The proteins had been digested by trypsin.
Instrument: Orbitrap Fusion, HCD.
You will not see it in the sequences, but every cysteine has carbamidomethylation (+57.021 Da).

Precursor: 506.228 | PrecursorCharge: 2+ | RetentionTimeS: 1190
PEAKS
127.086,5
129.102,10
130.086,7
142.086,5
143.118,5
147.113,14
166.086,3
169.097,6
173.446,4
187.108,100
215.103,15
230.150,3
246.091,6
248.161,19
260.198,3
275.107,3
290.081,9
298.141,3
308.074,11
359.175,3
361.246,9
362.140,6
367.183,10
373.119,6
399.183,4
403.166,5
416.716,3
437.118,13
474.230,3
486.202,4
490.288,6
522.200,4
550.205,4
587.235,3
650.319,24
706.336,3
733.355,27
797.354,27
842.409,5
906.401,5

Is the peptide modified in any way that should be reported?
Yes, it has oxidation on M3.

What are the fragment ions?
147.113 → y1
248.161 → y2
361.246 → y3
490.288 → y4
650.319 → y5
797.354 → y6
399.183 → y6(2+)
215.103 → b2
362.140 → b3
129.102 → y1-18
130.086 → y1-17
230.150 → y2-18
733.355 → y6-64
367.183 → y6-64(2+)
298.141 → b3-64
187.108 → a2
474.230 → prec-64(2+)
290.081 → int(CE)
308.074 → int(M(+15.99)C)
403.166 → int(CEI)
437.118 → int(M(+15.99)CE)
550.205 → int(M(+15.99)CEI)

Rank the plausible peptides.
DVM(+15.99)CEITK 99%